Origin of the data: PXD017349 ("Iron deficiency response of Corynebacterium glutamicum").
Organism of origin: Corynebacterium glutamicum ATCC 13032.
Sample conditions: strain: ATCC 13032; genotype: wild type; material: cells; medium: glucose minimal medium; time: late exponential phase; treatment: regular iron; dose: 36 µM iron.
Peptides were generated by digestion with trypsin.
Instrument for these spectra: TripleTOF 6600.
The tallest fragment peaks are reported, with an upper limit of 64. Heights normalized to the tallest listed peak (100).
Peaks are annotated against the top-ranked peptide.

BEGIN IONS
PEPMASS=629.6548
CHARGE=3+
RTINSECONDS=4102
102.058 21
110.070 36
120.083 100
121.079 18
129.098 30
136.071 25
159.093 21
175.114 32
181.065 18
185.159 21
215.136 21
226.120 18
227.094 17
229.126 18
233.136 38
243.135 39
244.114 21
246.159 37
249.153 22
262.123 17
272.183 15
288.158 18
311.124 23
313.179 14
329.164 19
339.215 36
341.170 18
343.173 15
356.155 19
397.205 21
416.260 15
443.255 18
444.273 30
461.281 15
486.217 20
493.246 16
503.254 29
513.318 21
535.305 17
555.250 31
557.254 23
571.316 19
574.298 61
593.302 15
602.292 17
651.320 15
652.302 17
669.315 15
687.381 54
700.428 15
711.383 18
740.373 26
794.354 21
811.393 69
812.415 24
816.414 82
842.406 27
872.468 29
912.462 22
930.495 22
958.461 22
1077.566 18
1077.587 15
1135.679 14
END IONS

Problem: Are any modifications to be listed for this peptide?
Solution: Nope.

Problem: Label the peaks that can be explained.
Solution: {"y2": 246.159, "y4": 503.254, "y5": 574.298, "y6": 687.381, "y7": 816.414, "b6": 669.315, "b8": 811.393, "b9": 958.461, "y2-NH3": 229.126, "b8-NH3": 794.354, "b15-H2O²⁺": 812.415, "imm H": 110.070, "imm F": 120.083}

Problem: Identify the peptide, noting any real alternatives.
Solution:
- FGHVNNAAFIEIAQEAR 0.99